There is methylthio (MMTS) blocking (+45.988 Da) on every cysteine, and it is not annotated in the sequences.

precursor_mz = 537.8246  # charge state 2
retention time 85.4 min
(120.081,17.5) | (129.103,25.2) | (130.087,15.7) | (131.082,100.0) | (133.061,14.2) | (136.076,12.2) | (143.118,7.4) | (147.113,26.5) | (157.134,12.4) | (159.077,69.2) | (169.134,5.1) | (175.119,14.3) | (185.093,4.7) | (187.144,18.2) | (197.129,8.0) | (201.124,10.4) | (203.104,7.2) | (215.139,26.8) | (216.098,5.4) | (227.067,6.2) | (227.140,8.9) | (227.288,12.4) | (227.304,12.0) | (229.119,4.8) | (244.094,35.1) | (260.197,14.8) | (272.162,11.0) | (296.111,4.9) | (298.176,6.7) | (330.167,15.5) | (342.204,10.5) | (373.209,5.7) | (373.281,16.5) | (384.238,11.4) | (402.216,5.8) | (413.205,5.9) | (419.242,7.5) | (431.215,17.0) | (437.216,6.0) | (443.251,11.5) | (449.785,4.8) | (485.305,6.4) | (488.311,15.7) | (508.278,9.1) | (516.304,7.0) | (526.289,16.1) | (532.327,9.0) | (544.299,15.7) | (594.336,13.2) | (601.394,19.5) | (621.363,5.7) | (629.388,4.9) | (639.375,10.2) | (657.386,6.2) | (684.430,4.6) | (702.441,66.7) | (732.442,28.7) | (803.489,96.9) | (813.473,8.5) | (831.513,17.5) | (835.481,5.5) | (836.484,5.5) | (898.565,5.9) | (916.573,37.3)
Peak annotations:
y1: 147.113
y2: 260.197
y3: 373.281
y4: 488.311
y5: 601.394
y6: 702.441
y7: 803.489
y8: 916.573
b2: 159.077
b3: 272.162
b4: 373.209
y1-18: 129.103
y1-17: 130.087
y6-18: 684.430
y8-18: 898.565
y8-18^2+: 449.785
y9-18^2+: 485.305
a2: 131.082
internal TT-18: 185.093
internal LT-28: 187.144
internal LT-18: 197.129
internal LD-28: 201.124
internal TT: 203.104
internal LT: 215.139
internal LD: 229.119
internal TLD: 330.167
internal LDL: 342.204
internal TTLD: 431.215
internal TLDL: 443.251
Sequence: SALTTLDLLK (0.99)
PTMs: none; Theoretical neutral mass: 1073.6332 Da; Matched intensity: 64%; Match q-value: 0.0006; Precursor neutral mass: 1073.635 Da

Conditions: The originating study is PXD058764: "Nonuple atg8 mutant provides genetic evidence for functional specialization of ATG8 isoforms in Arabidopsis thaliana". Organism: Arabidopsis thaliana. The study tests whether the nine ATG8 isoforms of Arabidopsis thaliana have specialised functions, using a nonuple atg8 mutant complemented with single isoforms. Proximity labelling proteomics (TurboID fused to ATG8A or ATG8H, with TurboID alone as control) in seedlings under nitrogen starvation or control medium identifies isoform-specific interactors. The sample: strain: Col-0; material: seedlings, 7-day-old; extract: streptavidin pull-down of biotinylated proteins, on-bead trypsin digest. The proteins had been digested by trypsin. These are HCD spectra acquired on Orbitrap Exploris 480.